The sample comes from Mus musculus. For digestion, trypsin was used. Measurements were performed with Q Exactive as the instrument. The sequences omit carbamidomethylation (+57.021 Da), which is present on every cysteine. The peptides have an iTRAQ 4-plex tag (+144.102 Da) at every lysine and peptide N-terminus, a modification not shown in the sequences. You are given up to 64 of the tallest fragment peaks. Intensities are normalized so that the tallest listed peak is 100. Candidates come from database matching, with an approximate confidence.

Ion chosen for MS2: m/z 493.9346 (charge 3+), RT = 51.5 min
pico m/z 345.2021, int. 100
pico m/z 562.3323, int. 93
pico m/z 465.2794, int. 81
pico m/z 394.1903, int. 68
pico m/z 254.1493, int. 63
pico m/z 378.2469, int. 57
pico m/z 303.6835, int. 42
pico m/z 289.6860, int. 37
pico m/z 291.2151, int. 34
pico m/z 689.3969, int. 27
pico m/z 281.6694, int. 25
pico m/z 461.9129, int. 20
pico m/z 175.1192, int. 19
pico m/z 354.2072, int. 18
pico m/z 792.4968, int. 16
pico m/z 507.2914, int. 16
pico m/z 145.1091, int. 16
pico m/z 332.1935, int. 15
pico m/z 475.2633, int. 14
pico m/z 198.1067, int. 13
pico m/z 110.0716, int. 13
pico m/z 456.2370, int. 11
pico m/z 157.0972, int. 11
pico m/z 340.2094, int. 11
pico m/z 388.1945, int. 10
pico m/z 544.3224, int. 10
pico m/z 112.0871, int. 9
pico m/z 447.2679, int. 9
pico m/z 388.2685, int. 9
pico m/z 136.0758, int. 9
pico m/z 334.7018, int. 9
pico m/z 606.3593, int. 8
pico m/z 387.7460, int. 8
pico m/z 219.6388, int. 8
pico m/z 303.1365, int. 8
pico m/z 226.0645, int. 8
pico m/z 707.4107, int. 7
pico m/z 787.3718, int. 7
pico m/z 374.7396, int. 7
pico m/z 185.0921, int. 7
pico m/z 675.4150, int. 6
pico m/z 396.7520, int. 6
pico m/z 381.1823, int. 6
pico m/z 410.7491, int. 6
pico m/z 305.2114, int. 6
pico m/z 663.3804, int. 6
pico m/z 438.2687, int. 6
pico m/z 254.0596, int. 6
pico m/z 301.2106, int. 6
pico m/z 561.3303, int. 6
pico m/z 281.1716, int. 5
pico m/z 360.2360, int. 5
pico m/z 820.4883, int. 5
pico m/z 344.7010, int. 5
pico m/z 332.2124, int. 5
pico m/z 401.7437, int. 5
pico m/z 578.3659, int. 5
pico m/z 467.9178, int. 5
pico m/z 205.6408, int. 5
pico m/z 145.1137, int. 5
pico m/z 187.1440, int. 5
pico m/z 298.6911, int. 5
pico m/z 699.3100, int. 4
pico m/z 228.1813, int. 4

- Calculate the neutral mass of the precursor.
  With 1.00728 as the proton mass, (m/z − 1.00728) × 3 = 1478.782 Da.

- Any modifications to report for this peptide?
  Yes, it bears phosphorylation on S3.

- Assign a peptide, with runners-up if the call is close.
  RHS[+79.9663]VTLPSSK (0.99)

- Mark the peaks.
  y1 291.2151; y2 378.2469; y3 465.2794; y4 562.3323; y4++ 281.6694; y5 675.4150; b1 301.2106; b2 438.2687; b2++ 219.6388; b3++ 303.1365; y2-H2O 360.2360; y3-H2O 447.2679; y4-H2O 544.3224; b3-H3PO4 507.2914; b3-H3PO4++ 254.1493; b4-H3PO4 606.3593; b4-H3PO4++ 303.6835; b5-H3PO4 707.4107; b5-H2O 787.3718; b5-H3PO4++ 354.2072; b5-H2O++ 394.1903; b6-H3PO4 820.4883; b6-H3PO4++ 410.7491; int(PS-CO) 157.0972; int(PS) 185.0921; immonium H 110.0716; immonium R-NH3 112.0871; whole tag 145.1091

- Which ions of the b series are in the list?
  b1, b2 and b3.